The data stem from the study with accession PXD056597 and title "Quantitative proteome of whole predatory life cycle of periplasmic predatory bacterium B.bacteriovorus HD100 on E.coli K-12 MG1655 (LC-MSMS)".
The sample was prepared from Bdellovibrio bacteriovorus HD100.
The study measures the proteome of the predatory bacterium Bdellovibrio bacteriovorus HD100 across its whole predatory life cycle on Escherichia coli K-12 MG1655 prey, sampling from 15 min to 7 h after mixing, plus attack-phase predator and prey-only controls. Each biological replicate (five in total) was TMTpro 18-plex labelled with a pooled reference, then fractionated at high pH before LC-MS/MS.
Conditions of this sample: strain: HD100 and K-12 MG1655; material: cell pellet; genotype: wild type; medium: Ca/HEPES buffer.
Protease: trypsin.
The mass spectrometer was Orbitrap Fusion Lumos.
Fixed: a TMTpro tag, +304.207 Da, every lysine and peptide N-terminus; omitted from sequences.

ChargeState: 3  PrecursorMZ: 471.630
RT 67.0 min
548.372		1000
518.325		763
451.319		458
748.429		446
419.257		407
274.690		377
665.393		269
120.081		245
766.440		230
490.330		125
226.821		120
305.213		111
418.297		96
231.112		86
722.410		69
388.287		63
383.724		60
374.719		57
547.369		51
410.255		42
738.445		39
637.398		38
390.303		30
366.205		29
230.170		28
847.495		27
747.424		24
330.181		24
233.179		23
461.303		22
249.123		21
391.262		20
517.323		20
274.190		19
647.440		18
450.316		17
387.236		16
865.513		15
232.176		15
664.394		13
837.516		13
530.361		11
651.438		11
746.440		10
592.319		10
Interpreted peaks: y_2 548.372 | b_2 518.325 | y_1 451.319 | b_4-H2O 748.429 | b_1 419.257 | y_2 2+ 274.690 | b_3 665.393 | imm(F) 120.081 | b_4 766.440 | a_2 490.330 | cleaved tag 305.213 | FT-H2O internal 231.112 | a_4 738.445 | a_3 637.398 | b_5-H2O 847.495 | FT internal 249.123 | a_1 391.262 | y_3 647.440 | b_5 865.513 | a_5 837.516 | y_2-H2O 530.361
Putative peptide: NVFTVPK
Match probability: 99%
Monoisotopic mass: 1411.8684 Da | Intensity explained: 84% | Bond coverage: 6 of 6 | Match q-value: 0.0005 | Protein match: Translation initiation factor IF-2 (infB, Q6MMS6) | Order not shown by the fragments: none